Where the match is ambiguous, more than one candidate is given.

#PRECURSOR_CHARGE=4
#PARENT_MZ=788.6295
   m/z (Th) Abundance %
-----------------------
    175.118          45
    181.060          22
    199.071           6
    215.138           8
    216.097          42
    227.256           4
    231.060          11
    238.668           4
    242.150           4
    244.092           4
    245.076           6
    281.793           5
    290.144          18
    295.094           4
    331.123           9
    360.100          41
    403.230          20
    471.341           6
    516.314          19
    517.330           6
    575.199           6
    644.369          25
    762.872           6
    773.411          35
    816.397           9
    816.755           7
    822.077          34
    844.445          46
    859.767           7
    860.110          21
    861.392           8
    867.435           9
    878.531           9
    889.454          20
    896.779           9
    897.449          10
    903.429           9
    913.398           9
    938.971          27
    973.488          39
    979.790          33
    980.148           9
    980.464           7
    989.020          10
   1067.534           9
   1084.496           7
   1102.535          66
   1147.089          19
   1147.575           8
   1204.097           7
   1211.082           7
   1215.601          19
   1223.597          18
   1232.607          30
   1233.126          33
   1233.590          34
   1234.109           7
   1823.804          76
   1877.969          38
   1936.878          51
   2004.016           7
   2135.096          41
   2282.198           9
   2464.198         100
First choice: none found
Observed mass: 3150.489 Da

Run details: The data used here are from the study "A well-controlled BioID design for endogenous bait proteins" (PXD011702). Material from Homo sapiens was analysed. Proteins were subjected to digestion with trypsin. Source instrument: Q Exactive. Charge deconvolution was applied to those fragments whose charge was readable.